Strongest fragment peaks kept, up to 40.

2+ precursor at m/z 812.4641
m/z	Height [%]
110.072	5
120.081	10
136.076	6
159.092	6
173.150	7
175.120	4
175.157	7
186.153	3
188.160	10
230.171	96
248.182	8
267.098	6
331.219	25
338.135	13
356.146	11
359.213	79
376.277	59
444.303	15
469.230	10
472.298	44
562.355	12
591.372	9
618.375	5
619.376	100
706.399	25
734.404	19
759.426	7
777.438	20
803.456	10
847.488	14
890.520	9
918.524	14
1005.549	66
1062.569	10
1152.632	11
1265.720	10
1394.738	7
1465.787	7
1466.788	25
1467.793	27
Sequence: (+229.16)-ELFSALN(+0.98)GWK(+229.16)
Confidence: confident
Other possibilities: none close
Elemental formula: C71[13C]8H120N14[15N]2O20; Error: +3.9 ppm; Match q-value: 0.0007; Protein's organism: Oreochromis niloticus; Order taken from the database: F3-S4
Ion assignments: immonium F (120.081), immonium W (159.092), whole tag (230.171), a1 (331.219), b1 (359.213), y1 (376.277), a2 (444.303), b2 (472.298), y2 (562.355), a3 (591.372), b4 (706.399), y4 (734.404), b5-H2O (759.426), b5 (777.438), precursor-H2O(2+) (803.456), y5 (847.488), b6 (890.520), y6 (918.524), b7 (1005.549), b8 (1062.569), y8 (1152.632), y9 (1265.720)

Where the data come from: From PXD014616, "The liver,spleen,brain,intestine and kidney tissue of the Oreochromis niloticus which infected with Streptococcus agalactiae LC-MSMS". Sample organism: Oreochromis niloticus niloticus. Experimental condition: fraction: 5. The sample was digested using trypsin. Instrument: Q Exactive, HCD.